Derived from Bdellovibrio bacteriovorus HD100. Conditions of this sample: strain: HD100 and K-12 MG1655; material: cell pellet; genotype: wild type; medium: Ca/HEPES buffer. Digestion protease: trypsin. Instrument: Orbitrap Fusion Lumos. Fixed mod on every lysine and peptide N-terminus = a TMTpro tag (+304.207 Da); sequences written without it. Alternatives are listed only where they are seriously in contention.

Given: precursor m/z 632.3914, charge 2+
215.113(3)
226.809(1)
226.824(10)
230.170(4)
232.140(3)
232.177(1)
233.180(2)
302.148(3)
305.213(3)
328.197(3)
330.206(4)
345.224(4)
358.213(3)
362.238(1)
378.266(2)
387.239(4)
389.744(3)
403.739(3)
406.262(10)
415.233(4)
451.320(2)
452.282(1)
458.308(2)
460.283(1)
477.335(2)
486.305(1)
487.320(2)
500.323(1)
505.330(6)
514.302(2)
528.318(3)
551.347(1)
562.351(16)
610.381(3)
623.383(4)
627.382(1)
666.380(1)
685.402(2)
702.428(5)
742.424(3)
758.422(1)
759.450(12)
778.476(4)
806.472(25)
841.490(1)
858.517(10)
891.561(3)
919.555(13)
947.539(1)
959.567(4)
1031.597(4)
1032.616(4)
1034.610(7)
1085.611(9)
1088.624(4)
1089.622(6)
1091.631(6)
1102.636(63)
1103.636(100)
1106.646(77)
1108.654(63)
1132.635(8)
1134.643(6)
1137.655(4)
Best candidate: TVGPFIIGR, 65%; else TVGPFILGR, 30%
Identified fragments, assuming the first: 232.140 -> y2 +GR, 345.224 -> y3 +I, 458.308 -> y4 +I, 702.428 -> y6 +PF, 759.450 -> y7 +G, 858.517 -> y8 +V, 406.262 -> b1 +T, 505.330 -> b2 +V, 562.351 -> b3 +G, 806.472 -> b5 +PF, 919.555 -> b6 +I, 215.113 -> y2-NH3, 328.197 -> y3-NH3, 685.402 -> y6-NH3, 742.424 -> y7-NH3, 841.490 -> y8-NH3, 487.320 -> b2-H2O, 378.266 -> a1, 477.335 -> a2, 778.476 -> a5, 891.561 -> a6, 623.383 -> prec-H2O^2+, 302.148 -> int. GPF, 358.213 -> int. PFI, 415.233 -> int. GPFI, 528.318 -> int. PFIIG, 305.213 -> tag ion